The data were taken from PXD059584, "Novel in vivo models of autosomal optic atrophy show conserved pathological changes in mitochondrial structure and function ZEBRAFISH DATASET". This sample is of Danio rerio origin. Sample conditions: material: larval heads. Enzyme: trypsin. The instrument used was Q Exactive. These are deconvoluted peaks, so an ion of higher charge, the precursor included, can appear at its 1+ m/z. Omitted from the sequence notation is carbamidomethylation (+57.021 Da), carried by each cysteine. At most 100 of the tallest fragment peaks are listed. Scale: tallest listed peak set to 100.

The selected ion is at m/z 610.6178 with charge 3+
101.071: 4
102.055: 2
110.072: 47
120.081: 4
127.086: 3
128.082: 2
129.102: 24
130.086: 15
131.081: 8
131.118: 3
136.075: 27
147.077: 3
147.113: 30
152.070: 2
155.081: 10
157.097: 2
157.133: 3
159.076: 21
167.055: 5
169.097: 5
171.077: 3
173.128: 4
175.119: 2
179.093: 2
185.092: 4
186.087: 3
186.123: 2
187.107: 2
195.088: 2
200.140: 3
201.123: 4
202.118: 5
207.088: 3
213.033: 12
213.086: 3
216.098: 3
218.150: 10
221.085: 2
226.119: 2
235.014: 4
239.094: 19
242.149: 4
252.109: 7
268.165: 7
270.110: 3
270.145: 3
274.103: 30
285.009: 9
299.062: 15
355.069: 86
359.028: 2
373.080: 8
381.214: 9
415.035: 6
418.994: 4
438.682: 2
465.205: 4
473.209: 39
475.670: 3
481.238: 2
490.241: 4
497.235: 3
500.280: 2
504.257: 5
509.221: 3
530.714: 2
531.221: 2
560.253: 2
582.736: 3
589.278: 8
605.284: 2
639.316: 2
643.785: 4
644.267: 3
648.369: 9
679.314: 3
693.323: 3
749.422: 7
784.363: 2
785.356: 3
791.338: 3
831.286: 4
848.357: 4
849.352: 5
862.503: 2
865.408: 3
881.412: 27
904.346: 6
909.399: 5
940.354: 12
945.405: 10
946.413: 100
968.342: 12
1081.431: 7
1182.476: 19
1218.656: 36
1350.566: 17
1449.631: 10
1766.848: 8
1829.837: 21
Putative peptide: HNNCM[+15.9949]ASHLTPAVYAK (prob. 99%)
Formula: C77H120N24O24S2 | Error: -1.8 ppm | Cleavages seen: 9 of 15 | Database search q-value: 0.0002 | Precursor neutral mass: 1828.832 Da
Explained peaks: 110.07 -> Imm-H | 147.11 -> y1 | 136.08 -> Imm-Y | 129.10 -> y1-H2O | 1829.84 -> p | 1182.48 -> b10 | 1350.57 -> b12 | 130.09 -> y1-NH3 | 968.34 -> b8 | 940.35 -> a8 | 218.15 -> y2 | 1449.63 -> b13 | 648.37 -> y6 | 381.21 -> y3 | 268.17 -> PAV internal | 749.42 -> y7 | 252.11 -> b2 | 1081.43 -> b9 | 904.35 -> b8-CH4SO | 831.29 -> b7 | 201.12 -> y2-NH3 | 270.15 -> TPA internal | 582.74 -> b10-H2O^2 | 475.67 -> b8-H2O^2 | 200.14 -> y2-H2O | 862.50 -> y8 | 500.28 -> y9^2